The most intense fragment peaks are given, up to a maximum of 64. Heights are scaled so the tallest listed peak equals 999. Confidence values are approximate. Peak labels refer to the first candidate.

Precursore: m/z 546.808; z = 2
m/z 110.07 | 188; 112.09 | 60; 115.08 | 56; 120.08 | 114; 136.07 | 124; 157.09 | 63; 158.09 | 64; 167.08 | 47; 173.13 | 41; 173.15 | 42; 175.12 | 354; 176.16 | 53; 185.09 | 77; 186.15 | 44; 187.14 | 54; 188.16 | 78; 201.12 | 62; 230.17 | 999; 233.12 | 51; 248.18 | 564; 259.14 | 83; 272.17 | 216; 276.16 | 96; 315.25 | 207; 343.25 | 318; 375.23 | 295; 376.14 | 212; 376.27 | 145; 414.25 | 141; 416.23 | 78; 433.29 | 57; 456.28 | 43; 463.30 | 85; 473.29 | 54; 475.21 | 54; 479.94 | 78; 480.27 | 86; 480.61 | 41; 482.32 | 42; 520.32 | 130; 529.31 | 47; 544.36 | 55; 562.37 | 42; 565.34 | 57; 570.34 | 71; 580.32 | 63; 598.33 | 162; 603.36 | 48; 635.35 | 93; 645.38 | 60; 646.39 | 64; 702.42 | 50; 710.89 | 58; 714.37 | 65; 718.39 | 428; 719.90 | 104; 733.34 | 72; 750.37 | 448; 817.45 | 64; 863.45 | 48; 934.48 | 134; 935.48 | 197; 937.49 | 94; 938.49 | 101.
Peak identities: y1 +R = 175.12 | y2 +T = 276.16 | y3 +V = 375.23 | y6 +PYD = 750.37 | b1 +(tmt)-L = 343.25 | b3 +PY = 603.36 | b4 +D = 718.39 | b5 +V = 817.45 | y1-NH3 = 158.09 | y2-NH3 = 259.14 | y6-NH3 = 733.34 | a1 = 315.25 | internal PYD = 376.14 | internal PYDV = 475.21 | immonium R-NH3 = 112.09 | immonium Y = 136.07 | tag ion = 230.17
Candidate: (tmt)-LPYDVTR (near certain, 98%)
Calculated monoisotopic mass: 1091.6178 Da
Share of listed intensity explained: 48%
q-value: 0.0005
Order not fixed by the main ion series: P2-Y3

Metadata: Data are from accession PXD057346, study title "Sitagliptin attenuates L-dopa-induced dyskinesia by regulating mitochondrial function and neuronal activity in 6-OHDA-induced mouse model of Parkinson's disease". The biological source of the sample is Mus musculus. Conditions of this sample: run type: fraction series; material: striatum; mixed conditions: vehicle + L-dopa and sitagliptin + L-dopa; fraction: fraction 01. The sample was digested using trypsin. Instrument = Orbitrap Exploris 240; fragmentation = HCD.